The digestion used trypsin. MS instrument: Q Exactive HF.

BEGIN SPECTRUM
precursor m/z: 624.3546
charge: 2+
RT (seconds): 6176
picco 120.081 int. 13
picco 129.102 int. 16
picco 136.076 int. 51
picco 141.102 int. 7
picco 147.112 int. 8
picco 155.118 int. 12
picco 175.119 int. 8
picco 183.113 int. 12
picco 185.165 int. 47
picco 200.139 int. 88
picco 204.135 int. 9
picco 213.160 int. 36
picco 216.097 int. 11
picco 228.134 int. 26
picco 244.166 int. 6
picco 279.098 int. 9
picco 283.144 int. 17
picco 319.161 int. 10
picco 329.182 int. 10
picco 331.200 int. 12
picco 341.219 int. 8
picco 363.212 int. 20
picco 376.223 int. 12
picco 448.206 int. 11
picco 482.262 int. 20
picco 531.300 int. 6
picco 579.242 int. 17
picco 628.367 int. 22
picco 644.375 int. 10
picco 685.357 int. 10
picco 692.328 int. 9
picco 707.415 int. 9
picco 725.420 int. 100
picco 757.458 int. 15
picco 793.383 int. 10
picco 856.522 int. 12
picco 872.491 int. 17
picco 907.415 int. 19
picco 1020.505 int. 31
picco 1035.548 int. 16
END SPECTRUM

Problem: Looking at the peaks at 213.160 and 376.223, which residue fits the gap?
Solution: Gap of 163.063 observed, consistent with residue mass 163.063 for tyrosine (Y).

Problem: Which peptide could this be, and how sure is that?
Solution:
1. VLYFPPSLSPK 0.99

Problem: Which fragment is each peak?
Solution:
- 147.11: y1
- 244.17: y2
- 331.20: y3
- 628.37: y6
- 725.42: y7
- 363.21: y7++
- 872.49: y8
- 1035.55: y9
- 213.16: b2
- 376.22: b3
- 129.10: y1-H2O
- 707.42: y7-H2O
- 185.17: a2
- 482.26: internal PPSLS
- 120.08: F immonium
- 136.08: Y immonium

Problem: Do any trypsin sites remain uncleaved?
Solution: No missed cleavages.

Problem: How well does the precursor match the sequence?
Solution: Calc. m/z 624.3554, error -1.2 ppm.

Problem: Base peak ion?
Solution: m/z 725.420 is assigned as y7, that is, the last 7 residues (PPSLSPK), charge 1+.